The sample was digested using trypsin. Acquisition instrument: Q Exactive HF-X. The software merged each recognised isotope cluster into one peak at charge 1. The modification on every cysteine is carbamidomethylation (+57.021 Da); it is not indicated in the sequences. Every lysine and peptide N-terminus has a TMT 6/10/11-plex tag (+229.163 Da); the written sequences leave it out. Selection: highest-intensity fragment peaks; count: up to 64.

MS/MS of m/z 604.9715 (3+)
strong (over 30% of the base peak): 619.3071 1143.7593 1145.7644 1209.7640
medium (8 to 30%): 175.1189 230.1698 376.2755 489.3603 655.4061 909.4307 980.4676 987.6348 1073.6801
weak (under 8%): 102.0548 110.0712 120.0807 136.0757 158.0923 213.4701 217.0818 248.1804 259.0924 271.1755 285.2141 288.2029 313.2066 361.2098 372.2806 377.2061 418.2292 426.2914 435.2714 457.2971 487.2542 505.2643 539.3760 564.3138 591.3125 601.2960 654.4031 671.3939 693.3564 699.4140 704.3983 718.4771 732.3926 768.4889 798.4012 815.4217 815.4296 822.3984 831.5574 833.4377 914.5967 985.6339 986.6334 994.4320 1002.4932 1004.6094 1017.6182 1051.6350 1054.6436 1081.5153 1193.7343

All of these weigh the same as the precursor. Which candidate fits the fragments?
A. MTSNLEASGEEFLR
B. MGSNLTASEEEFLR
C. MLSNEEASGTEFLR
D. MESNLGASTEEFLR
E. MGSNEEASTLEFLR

B.

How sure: very strong
Fragment assignments:
y1	175.1189
y2	288.2029
y3	435.2714
y4	564.3138
y5	693.3564
y6	822.3984
y7	909.4307
y8	980.4676
y9	1081.5153
b1	361.2098
b2	418.2292
b3	505.2643
b4	619.3071
b5	732.3926
b6	833.4377
y1-NH3	158.0923
y2-NH3	271.1755
b3-H2O	487.2542
b4-H2O	601.2960
b6-H2O	815.4296
a4	591.3125
a5	704.3983
immonium E	102.0548
immonium F	120.0807
cleaved tag	230.1698